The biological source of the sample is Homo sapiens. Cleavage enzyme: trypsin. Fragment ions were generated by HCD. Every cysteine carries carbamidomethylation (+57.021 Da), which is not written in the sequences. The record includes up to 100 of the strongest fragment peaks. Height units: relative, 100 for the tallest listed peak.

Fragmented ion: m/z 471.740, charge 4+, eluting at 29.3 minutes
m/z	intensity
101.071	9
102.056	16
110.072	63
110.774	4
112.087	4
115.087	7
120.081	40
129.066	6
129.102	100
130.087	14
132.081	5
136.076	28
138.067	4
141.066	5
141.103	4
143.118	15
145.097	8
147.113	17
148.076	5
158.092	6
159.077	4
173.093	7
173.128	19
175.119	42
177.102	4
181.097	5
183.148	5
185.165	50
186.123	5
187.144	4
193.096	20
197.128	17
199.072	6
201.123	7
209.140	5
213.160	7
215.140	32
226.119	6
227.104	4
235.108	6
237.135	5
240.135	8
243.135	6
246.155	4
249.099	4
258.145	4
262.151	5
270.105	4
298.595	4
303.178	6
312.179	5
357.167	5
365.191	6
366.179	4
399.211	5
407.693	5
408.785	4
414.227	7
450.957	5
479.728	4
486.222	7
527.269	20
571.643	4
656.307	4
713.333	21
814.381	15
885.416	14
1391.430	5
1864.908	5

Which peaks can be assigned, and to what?
101.07  immonium Q
102.06  immonium E
110.07  immonium H
112.09  immonium R-NH3
158.09  y1-NH3
175.12  y1
185.17  a2
213.16  b2
262.15  y2
357.17  y6^2
399.21  y3
407.69  y7^2
414.23  b7^2
527.27  y4
656.31  y5
713.33  y6
814.38  y7
885.42  y8

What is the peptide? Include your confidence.
* VLELEKDTAATGEQHSR [0.99]

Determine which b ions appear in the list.
b2 and b7.

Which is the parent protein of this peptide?
Rab11 family-interacting protein 3 (RAB11FIP3, O75154), residues 473 to 489.

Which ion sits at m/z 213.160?
What appears at m/z 213.160 is b2, namely the first 2 residues (VL), charge 1+.